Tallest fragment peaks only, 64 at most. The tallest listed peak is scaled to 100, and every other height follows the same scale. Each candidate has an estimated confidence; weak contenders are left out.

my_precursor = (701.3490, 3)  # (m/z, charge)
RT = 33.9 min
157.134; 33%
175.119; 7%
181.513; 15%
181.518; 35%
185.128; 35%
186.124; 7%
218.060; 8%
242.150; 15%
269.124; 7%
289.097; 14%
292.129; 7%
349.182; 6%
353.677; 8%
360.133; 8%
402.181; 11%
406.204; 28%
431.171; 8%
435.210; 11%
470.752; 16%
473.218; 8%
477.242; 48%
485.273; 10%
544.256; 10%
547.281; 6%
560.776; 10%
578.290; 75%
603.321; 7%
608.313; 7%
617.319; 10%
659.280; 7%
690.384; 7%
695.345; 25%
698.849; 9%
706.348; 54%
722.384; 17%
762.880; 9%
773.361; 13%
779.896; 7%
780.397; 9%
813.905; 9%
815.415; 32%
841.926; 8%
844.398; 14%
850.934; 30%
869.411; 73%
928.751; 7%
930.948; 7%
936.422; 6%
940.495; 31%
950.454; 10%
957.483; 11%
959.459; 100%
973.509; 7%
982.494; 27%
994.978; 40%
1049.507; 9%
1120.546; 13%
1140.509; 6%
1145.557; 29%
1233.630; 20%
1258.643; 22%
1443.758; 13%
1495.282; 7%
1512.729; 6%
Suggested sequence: IAGC[+57.0215]AADGKLYLYQTAGSSR (confidence 0.99)
Matched intensity: 82% | Bond coverage: 17 of 19 | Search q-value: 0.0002 | From protein: Ion transport domain-containing protein (CHLRE_10g434600v5, A0A2K3DA34) | Location: 498-517 | Species: Chlamydomonas reinhardtii | Order taken from the database: G8-K9
Labelled peaks: 157.134 [a2], 175.119 [y1], 185.128 [b2], 186.124 [int. GK], 218.060 [int. GC[+57.0215]], 242.150 [b3], 289.097 [int. AGC[+57.0215]], 292.129 [int. YQ], 349.182 [y3], 353.677 [y7^2], 360.133 [int. AGC[+57.0215]A], 402.181 [b4], 406.204 [y4], 435.210 [y8^2], 473.218 [b5], 477.242 [y5], 544.256 [b6], 560.776 [b11^2], 578.290 [y6], 608.313 [b12-H2O^2], 617.319 [b12^2], 659.280 [b7], 695.345 [p-H2O^3], 698.849 [b13^2], 706.348 [y7], 722.384 [y13^2], 762.880 [b14^2], 779.896 [y14^2], 780.397 [y14^2 13C], 815.415 [y15^2], 841.926 [y16-H2O^2], 844.398 [b9], 850.934 [y16^2], 869.411 [y8], 930.948 [y17^2], 950.454 [y18-H2O^2], 957.483 [b10], 959.459 [y18^2], 982.494 [y9], 994.978 [y19^2], 1120.546 [b11], 1145.557 [y10], 1233.630 [b12], 1258.643 [y11], 1443.758 [y13]

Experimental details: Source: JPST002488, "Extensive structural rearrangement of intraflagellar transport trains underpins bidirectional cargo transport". The biological material was derived from Chlamydomonas reinhardtii. Sample conditions: strain: CC-4422 (dhc1b-3, mt+); genotype: dhc1b-3 temperature-sensitive dynein-2 heavy chain mutant; material: cilia; treatment: 34 °C for 10 hours, in situ DSSO cross-linking; medium: Tris-acetate-phosphate (TAP); extract: DSSO cross-linked peptides, size exclusion chromatography fraction; fraction: SEC C4. The proteins had been digested by trypsin. Which instrument? Orbitrap Eclipse.